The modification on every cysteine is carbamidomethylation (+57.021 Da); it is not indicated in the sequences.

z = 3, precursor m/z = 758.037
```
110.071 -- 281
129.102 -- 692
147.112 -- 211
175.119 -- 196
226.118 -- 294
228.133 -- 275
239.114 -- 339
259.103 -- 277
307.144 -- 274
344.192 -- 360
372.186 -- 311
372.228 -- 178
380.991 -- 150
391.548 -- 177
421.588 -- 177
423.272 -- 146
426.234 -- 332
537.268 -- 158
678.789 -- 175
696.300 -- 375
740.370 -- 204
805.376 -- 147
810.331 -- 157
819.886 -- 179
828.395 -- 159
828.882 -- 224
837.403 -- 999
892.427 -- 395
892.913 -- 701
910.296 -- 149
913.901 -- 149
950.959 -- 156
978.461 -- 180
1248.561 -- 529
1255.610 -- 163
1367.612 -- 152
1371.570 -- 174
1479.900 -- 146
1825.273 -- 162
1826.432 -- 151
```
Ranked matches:
#1 GSNLVQPQSIHTGEKPYECK | 90%
Chemical formula: C97H154N28O33S
Explained intensity: 67%
Bond coverage: 7 of 19
Stretches of unproven order: G1-N3, V5-Q6, P7-I10, H11-K15, P16-E18
Annotated peaks: 147.11 y1 +K, 307.14 y2 +C, 696.30 y5 +PYE, 1248.56 y10, 837.40 y14++, 950.96 y16++ +VQ, 259.10 b3 +GSN, 372.19 b4 +L, 129.10 y1-H2O, 828.40 y14-H2O++, 828.88 y14-NH3++, 892.43 y15-H2O++, 892.91 y15-NH3++, 344.19 a4, 226.12 internal-QP, 228.13 internal-NL, 239.11 internal-HT, 426.23 internal-PQSI, 110.07 imm H

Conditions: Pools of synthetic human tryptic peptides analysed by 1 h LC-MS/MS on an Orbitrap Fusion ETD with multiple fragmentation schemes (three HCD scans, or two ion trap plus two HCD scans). Sample details: run type: standard. Acquired with HCD fragmentation. The peptides are synthetic standards.